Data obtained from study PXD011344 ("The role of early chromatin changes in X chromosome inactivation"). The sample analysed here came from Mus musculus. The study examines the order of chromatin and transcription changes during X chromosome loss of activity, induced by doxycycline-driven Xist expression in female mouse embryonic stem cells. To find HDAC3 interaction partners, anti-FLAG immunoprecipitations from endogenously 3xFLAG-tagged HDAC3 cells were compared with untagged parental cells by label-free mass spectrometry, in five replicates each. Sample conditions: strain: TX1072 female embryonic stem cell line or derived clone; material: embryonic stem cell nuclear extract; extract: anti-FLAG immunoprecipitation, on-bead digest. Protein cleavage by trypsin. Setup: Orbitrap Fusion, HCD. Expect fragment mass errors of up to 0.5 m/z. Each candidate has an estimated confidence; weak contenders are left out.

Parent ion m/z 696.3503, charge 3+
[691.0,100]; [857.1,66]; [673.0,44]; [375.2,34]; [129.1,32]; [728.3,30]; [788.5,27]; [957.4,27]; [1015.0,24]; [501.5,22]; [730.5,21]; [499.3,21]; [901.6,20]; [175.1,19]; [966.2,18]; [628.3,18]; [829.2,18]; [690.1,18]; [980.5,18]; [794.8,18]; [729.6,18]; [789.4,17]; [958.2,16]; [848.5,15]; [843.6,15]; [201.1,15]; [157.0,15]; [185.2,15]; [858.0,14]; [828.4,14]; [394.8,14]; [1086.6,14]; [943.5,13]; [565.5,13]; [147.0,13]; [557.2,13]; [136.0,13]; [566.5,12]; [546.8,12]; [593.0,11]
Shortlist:
1. RQVDEAEEEIERLDSLR - confident
Chemical formula: C85H143N27O34
Calculated monoisotopic mass: 2086.0291 Da
Intensity explained: 42%
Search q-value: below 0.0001
Protein's organism: Mus musculus
Neutral mass: 2086.029 Da
Annotated peaks:
m/z 129.1: a1
m/z 157.0: y1-H2O
m/z 175.1: y1
m/z 375.2: y3
m/z 499.3: b4
m/z 501.5: y8++
m/z 628.3: b5
m/z 730.5: y12++
m/z 794.8: y13++
m/z 828.4: b7
m/z 843.6: y14-H2O++
m/z 857.1: b14++
m/z 957.4: b8
m/z 958.2: b8 13C
m/z 966.2: y16++
m/z 1086.6: b9